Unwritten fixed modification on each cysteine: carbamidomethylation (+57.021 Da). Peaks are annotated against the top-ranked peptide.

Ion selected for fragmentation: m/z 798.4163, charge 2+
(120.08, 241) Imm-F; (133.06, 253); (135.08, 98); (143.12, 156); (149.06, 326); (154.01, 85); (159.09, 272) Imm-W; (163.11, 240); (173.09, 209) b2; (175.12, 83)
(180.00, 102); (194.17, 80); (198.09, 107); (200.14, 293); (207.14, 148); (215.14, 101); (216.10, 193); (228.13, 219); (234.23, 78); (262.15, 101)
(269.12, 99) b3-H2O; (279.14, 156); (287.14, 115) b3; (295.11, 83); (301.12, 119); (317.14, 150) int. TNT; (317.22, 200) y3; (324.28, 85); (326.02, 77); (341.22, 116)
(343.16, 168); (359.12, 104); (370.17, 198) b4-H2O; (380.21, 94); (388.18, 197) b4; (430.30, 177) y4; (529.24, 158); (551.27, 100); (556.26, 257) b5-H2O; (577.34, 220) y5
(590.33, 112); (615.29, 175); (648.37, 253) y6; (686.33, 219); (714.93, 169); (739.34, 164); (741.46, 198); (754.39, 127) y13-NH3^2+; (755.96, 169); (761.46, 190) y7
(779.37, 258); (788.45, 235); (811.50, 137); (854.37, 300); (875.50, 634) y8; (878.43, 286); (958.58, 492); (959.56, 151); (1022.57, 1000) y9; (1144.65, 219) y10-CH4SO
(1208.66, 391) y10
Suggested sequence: ATNTWFNLAM[+15.9949]LGLK (prob. 99%)
Theoretical neutral mass: 1594.8177 Da
Error: +0.2 ppm
Bonds covered: 10 of 13
Organism: Saccharomyces cerevisiae

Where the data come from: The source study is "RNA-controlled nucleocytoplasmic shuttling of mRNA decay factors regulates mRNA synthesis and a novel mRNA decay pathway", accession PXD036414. Species of origin: Saccharomyces cerevisiae. Conditions of this sample: treatment: anti-FLAG pull-down (bait Xrn1-FLAG); extract: SDS-PAGE in-gel tryptic digest. Digestion enzyme: trypsin. Spectra from Q Exactive, fragmentation method HCD.